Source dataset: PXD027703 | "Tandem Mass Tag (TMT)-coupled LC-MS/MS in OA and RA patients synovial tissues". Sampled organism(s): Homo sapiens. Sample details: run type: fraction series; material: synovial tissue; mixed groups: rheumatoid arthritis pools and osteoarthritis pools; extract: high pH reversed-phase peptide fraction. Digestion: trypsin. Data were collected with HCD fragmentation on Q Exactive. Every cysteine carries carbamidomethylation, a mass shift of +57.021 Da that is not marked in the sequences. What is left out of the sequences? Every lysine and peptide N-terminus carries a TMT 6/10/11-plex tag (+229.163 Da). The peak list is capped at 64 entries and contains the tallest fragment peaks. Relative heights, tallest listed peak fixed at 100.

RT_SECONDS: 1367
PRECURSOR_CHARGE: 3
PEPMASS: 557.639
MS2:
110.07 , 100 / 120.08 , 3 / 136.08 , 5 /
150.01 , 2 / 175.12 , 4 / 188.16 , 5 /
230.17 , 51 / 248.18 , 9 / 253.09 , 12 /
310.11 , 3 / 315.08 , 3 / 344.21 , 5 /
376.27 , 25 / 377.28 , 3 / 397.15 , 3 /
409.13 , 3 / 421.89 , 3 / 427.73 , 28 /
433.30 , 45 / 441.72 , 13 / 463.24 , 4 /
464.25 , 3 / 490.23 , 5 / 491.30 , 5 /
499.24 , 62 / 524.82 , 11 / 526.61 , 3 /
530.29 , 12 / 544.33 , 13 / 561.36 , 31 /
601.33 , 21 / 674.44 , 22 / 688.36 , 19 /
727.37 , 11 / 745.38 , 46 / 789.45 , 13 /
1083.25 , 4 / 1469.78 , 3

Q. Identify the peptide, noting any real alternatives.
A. NWASGHDLQGK (secure)

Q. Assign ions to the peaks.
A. 110.07 (H immonium), 499.24 (b7++), 230.17 (whole tag), 745.38 (b5), 433.30 (y2), 561.36 (y3), 376.27 (y1), 674.44 (y4), 601.33 (b3), 688.36 (b4), 544.33 (y3-NH3), 441.72 (b6++), 253.09 (int(HD)), 530.29 (b2), 727.37 (b5-H2O), 490.23 (b7-H2O++), 344.21 (b1), 397.15 (int(SGHD)), 310.11 (int(GHD))

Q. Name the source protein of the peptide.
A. NADH dehydrogenase [ubiquinone] 1 alpha subcomplex subunit 7 (NDUFA7, O95182), residues 13 to 23.